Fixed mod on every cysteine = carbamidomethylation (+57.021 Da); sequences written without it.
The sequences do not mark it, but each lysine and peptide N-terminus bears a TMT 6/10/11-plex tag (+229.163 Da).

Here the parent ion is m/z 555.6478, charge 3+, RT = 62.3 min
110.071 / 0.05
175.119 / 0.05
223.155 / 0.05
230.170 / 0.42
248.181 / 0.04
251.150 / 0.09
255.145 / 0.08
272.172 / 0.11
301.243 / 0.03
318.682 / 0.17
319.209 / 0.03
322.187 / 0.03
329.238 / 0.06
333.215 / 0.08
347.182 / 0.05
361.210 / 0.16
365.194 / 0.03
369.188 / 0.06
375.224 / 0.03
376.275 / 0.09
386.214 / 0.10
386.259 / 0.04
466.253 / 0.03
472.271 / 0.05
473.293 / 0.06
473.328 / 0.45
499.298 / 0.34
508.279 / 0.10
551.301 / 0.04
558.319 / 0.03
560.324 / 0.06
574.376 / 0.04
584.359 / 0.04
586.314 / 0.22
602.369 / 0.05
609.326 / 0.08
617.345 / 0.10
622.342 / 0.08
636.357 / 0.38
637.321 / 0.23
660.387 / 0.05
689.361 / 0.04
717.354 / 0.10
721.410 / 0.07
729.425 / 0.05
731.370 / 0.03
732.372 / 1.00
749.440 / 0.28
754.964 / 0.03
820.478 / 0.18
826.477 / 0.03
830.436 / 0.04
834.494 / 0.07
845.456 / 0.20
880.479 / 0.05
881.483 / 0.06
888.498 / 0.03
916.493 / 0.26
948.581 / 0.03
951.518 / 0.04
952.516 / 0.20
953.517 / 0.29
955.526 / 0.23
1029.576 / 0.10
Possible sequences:
1) VGSSGDIALHLNPR (prob. 99%)
Theoretical neutral mass: 1663.9209 Da | Matched intensity: 57% | Cleavages seen: 13 of 13 | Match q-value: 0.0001 | From protein: Galectin-4 (Lgals4, Q8K419) | Residues: 231-244 | Taxon: Mus musculus | Observed mass: 1663.922 Da | Residues the ladder does not order: none
Peak identities: 110.07 (immonium H), 175.12 (y1), 223.16 (internal-LH-CO), 230.17 (intact tag), 251.15 (internal-LH), 255.15 (y2-NH3), 272.17 (y2), 301.24 (a1), 318.68 (y5^2), 322.19 (internal-ALH), 329.24 (b1), 365.19 (internal-HLN), 369.19 (y3-NH3), 375.22 (y6^2), 386.21 (y3), 386.26 (b2), 473.29 (b3), 499.30 (y4), 560.32 (b4), 617.35 (b5), 636.36 (y5), 732.37 (b6), 749.44 (y6), 820.48 (y7), 845.46 (b7), 888.50 (a8), 916.49 (b8), 1029.58 (b9)

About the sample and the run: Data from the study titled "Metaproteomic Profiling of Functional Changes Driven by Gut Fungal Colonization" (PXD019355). The origin of the sample is Mus musculus. The sample: material: jejunal tissue. Proteolytic enzyme: trypsin. The peptide ions were fragmented by HCD; the mass spectrometer was Orbitrap Fusion Lumos.